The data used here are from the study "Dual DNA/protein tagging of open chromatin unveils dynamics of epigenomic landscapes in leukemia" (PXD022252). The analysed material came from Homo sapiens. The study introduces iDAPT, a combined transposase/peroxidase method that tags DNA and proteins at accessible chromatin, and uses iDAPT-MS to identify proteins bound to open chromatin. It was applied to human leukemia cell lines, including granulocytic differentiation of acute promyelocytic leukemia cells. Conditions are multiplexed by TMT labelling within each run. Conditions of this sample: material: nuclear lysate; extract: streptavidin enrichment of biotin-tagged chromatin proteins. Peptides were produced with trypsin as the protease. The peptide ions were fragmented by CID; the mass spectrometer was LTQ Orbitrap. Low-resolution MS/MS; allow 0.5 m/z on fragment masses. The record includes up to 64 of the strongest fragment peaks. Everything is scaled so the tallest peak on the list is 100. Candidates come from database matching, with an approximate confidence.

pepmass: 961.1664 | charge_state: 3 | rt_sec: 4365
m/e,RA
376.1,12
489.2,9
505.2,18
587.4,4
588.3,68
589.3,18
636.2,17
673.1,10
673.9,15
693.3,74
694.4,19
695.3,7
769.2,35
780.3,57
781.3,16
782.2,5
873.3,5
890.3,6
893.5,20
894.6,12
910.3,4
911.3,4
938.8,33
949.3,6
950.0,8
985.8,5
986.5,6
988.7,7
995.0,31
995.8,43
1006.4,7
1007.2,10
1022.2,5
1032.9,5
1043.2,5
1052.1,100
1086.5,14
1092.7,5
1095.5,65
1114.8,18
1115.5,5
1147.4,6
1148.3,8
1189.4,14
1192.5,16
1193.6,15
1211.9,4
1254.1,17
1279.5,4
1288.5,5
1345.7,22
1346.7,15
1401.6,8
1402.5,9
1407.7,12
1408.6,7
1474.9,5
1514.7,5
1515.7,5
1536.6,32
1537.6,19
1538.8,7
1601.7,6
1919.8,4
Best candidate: [TMT6plex]-TSAVPSTSTMSQEPELLISGMEK[TMT6plex] - 99%
Matched intensity: 67% | Bonds covered: 13 of 22 | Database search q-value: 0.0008 | Protein's organism: Homo sapiens | Neutral mass: 2880.477 Da
Labelled peaks: y4+ 693.3 | b4+ 588.3 | b19++ 1095.5 | y5+ 780.3 | b13++ 769.2 | b16++ 938.8 | b13+ 1536.6 | b17++ 995.0 | y10+ 1345.7 | y6+ 893.5 | y4+ iso1 694.4 | b13+ iso1 1537.6 | b4+ iso1 589.3 | y2+ 505.2 | b20-H2O++ 1114.8 | y3+ 636.2 | b10+ 1192.5 | y5+ iso1 781.3 | y10+ iso1 1346.7 | b10+ iso1 1193.6 | b21++ 1189.4 | b19-H2O++ or b19-NH3++ 1086.5 | y1+ 376.1 | y6+ iso1 894.6 | b12+ 1407.7 | b3+ 489.2 | y7+ 1006.4 | b12+ iso1 1408.6 | y19++ 1147.4 | y11+ 1474.9 | b11+ 1279.5